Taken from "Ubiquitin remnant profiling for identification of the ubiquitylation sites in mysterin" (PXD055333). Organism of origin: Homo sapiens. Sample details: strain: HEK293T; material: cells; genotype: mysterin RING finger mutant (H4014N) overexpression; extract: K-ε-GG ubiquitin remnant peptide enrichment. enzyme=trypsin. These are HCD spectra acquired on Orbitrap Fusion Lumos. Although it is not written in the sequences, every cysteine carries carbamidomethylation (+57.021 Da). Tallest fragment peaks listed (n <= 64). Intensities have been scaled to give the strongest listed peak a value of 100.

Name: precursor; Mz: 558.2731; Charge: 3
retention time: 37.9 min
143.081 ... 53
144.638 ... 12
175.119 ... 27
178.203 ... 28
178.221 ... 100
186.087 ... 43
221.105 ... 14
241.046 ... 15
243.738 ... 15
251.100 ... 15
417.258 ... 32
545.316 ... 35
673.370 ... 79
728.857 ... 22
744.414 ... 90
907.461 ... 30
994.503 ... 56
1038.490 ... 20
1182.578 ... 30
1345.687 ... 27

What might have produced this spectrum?
AAGQYSTSYAQQK[+114.0429]R (confidence 0.99)

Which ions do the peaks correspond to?
y1 at 175.119; y2 at 417.258; y3 at 545.316; y4 at 673.370; y5 at 744.414; y6 at 907.461; y7 at 994.503; y9 at 1182.578; b2 at 143.081; y11-NH3++ at 728.857; internal-GQ at 186.087; internal-YS at 251.100